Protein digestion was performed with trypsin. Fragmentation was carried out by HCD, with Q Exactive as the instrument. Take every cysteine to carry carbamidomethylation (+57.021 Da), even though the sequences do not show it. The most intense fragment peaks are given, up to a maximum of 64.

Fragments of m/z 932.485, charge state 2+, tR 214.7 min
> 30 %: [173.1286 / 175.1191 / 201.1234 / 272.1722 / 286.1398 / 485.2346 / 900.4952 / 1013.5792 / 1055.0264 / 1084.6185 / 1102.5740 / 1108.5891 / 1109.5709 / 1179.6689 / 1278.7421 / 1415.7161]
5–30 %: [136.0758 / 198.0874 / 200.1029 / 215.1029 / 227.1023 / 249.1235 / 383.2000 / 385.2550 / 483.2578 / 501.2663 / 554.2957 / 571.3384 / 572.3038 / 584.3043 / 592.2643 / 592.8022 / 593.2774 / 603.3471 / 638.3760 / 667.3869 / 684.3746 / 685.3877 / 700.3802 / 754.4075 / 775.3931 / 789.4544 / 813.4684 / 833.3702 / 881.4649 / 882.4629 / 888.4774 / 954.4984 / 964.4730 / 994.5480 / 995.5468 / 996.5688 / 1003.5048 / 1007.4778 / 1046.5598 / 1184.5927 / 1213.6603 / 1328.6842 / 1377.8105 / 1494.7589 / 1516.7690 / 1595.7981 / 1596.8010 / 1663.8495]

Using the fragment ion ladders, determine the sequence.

Precursor at m/z 932.485 and 2+, hence neutral mass 1862.955 Da.

The y ladder begins at 19.018 (water plus a proton) and is read from the C-terminus:
y1 175.1191: +156.1013 = R
y2 272.1722: +97.0531 = P
y3 385.2550: +113.0828 = L/I
y4 571.3384: +186.0834 = W
y5 700.3802: +129.0418 = E
y6 813.4684: +113.0882 = L/I
y7 900.4952: +87.0268 = S
y8 1013.5792: +113.0840 = L/I
y9 1084.6185: +71.0393 = A
y10 1213.6603: +129.0418 = E
y11 1328.6842: +115.0239 = D
y12 1415.7161: +87.0319 = S
y13 1516.7690: +101.0529 = T
y14 1663.8495: +147.0805 = F
Taking the last y ion from MH+ leaves 200.11 = possibly L/I + S, or T + V

b series from the N-terminal end, starting value H+ (1.007):
b2 201.1234: +200.1161 = possibly L/I + S, or T + V
b ion 964.4730: +763.3496 = an unassigned stretch

These singly charged ions give only part of the sequence: (200.1161 Da)FTSDEALSLEWLPR. Leu and Ile weigh the same, so both are written L.

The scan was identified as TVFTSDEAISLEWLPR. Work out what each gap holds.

TV accounts for the 200.1161 gap (calc. 200.116).
Total: 1862.941 Da calculated, 1862.955 Da from the precursor.

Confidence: fairly confident
Ion assignments:
ion	m/z
y7+	900.4952
y2+	272.1722
b2+	201.1234
y1+	175.1191
a2+	173.1286
y8+	1013.5792
y9+	1084.6185
y12+	1415.7161
y3+	385.2550
y13+	1516.7690
y5+	700.3802
y4+	571.3384
y11+	1328.6842
b8-H2O+	833.3702
b9+	964.4730
y10+	1213.6603
y14+	1663.8495
y6+	813.4684